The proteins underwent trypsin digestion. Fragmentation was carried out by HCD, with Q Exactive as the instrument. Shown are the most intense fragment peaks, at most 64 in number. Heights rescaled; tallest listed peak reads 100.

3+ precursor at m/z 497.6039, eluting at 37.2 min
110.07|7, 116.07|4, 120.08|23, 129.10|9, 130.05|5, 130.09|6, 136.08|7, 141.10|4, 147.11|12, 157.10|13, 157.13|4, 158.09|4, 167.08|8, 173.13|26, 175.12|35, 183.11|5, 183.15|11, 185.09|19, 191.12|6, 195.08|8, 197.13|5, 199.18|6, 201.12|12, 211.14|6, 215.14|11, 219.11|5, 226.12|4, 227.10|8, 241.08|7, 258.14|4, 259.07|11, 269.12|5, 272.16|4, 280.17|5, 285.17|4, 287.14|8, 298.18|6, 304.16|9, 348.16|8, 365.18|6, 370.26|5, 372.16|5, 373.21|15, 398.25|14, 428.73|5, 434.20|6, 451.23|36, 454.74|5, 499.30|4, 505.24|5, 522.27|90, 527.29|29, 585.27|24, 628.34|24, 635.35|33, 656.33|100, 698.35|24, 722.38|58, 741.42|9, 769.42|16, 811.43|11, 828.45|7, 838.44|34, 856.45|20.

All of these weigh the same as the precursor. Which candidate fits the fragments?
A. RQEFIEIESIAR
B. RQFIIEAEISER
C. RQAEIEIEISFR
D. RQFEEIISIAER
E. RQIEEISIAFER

E: RQIEEISIAFER. Matched ions (b and y): 2 for A, 3 for B, 2 for C, 3 for D and 14 for E.

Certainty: 99%
Assigned peaks:
  120.08 F immonium
  158.09 y1-17
  173.13 internal-IS-28
  175.12 y1
  183.11 internal-IS-18
  191.12 b3-17^2+
  201.12 internal-IS
  219.11 internal-AF
  226.12 y3^2+
  272.16 internal-SIA
  285.17 b2
  287.14 y2-17
  304.16 y2
  348.16 internal-AFE
  370.26 a3
  398.25 b3
  428.73 b7^2+
  434.20 y3-17
  451.23 y3
  499.30 a4
  505.24 y4-17
  522.27 y4
  527.29 b4
  628.34 a5
  635.35 y5
  656.33 b5
  722.38 y6
  769.42 b6
  828.45 a7
  838.44 b7-18
  856.45 b7